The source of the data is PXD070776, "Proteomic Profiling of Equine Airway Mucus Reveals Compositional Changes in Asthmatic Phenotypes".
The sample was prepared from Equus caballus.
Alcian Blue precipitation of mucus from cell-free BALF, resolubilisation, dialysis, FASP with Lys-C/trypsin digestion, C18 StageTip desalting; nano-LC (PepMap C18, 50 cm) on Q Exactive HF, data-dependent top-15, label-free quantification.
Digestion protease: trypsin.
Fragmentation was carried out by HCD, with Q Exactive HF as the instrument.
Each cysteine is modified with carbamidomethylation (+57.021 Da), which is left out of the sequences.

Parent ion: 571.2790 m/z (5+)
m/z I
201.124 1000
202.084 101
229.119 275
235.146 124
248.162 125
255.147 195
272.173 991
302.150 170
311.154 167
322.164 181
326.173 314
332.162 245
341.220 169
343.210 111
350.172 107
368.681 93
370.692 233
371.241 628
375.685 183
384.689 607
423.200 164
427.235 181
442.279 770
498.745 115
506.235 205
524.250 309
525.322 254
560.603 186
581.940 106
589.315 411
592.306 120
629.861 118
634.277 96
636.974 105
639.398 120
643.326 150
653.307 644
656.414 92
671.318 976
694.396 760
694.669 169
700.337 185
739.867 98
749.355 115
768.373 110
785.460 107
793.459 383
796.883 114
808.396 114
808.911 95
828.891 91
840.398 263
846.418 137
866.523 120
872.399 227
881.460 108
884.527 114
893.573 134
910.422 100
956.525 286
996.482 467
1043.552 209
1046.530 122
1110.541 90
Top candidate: GDIHTFPLDLSNSAHHSLSSM(+15.99)M(+15.99)AVPR (almost certain, 99%)
Modified residues: oxidation on M21 and oxidation on M22; Formula: C121H190N36O40S2; Calculated monoisotopic mass: 2851.3381 Da; Mass error: +7.2 ppm; Share of listed intensity explained: 63%; Cleavages seen: 15 of 25; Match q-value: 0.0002; Species: Equus caballus; Stretches of unproven order: G1-H4, N12-H16, S17-L18, P25-R26
Marked peaks: 201.124 -> LS internal, 202.084 -> SN internal, 229.119 -> DI internal, 255.147 -> y2-17, 272.173 -> y2, 326.173 -> PLD internal, 368.681 -> y6^2, 371.241 -> y3, 375.685 -> b7-18^2, 384.689 -> b7^2, 423.200 -> b4, 442.279 -> y4, 498.745 -> b9^2, 506.235 -> b5-18, 524.250 -> b5, 581.940 -> y16^3, 589.315 -> y5, 643.326 -> a6, 653.307 -> b6-18, 671.318 -> b6, 768.373 -> b7, 796.883 -> y15-64^2, 828.891 -> y15^2, 840.398 -> y16-64^2, 846.418 -> y8-64, 872.399 -> y16^2, 881.460 -> b8, 910.422 -> y8, 996.482 -> b9, 1046.530 -> y10-64, 1110.541 -> y10